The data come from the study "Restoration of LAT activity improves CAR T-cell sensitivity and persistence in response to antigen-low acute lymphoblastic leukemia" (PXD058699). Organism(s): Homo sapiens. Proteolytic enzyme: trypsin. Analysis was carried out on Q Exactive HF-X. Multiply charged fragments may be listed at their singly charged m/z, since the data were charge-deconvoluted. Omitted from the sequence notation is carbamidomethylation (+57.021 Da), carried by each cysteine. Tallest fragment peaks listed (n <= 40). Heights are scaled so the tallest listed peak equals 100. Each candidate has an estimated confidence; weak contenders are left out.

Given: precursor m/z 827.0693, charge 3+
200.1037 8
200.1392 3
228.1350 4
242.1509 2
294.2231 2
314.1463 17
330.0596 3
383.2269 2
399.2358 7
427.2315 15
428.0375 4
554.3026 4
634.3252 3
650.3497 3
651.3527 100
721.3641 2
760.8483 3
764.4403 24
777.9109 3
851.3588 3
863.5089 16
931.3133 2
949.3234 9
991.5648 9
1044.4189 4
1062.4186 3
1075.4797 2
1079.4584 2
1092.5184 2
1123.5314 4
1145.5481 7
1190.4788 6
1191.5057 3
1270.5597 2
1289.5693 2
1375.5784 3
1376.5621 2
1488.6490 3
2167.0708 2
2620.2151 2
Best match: AQNLPQS[Phospho]PENTDLQVIPGSQTR[Label:13C(6)]
Conf.: 0.80
Runners-up: AQNLPQSPENT[Phospho]DLQVIPGSQTR[Label:13C(6)] 0.10
Taxon: Homo sapiens
Peaks accounted for, assuming the first: 200.1037 [b2], 200.1392 [int(NL-CO)], 228.1350 [int(NL)], 242.1509 [int(LQ)], 314.1463 [b3], 399.2358 [a4], 427.2315 [b4], 554.3026 [y5], 634.3252 [b6-H2O], 651.3527 [y6], 721.3641 [b7-H3PO4], 764.4403 [y7], 863.5089 [y8], 991.5648 [y9], 1375.5784 [b12], 1488.6490 [b13]